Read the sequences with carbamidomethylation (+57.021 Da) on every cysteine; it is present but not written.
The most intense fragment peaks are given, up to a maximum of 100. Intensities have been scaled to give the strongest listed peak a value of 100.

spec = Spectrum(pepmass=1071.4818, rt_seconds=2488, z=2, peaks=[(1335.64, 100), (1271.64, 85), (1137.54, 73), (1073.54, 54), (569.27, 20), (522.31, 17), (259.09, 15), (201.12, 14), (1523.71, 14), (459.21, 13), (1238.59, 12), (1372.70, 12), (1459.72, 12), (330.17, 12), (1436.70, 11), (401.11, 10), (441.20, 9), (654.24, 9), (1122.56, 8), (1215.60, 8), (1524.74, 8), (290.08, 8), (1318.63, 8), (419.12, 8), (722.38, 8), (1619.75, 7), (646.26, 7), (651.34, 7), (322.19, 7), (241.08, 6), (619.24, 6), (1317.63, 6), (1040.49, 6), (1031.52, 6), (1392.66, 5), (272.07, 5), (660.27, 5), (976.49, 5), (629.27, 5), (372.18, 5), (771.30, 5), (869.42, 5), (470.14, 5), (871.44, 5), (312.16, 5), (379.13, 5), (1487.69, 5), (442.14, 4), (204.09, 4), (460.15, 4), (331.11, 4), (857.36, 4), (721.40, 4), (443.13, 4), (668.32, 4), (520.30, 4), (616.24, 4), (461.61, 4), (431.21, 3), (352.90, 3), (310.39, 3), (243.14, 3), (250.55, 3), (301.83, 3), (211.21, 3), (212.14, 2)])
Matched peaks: y2 +FR 322.19; y4 +SL 522.31; y5 +E 651.34; y6 +A 722.38; y7 +M[Oxidation] 869.42; y9 +GN 1040.49; y10 +P 1137.54; y10²⁺ 569.27; y11 +T 1238.59; y12 +P 1335.64; y12²⁺ 668.32; y13 +T 1436.70; y14 +S 1523.71; b2 +SL 201.12; b3 +E 330.17; b4 +E 459.21; b5 +C 619.24; y9-CH4SO 976.49; y10-CH4SO 1073.54; y12-CH4SO 1271.64; y12-H2O 1317.63; y12-NH3 1318.63; y13-CH4SO 1372.70; y14-CH4SO 1459.72; y15-CH4SO 1619.75; b3-H2O 312.16; b4-H2O 441.20; EE-H2O internal 241.08; LE internal 243.14; EE internal 259.09; EC-H2O internal 272.07; EC internal 290.08; LEE internal 372.18; EEC-H2O internal 401.11; EEC internal 419.12; PGNM[Oxidation]AE internal 616.24
Proposed sequence: SLEECSTPTPGNM[Oxidation]AESLFR [firm]
Modified residues: oxidation on M13 | Monoisotopic mass: 2140.9405 Da | Observed mass: 2140.949 Da | Stretches of unproven order: S1-L2, G11-N12, S16-L17, F18-R19

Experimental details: Sample from Galleria mellonella. Recorded for this sample: material: saliva; time: larva; medium: beeswax. Peptides were generated by digestion with trypsin. These spectra were measured on Q Exactive HF.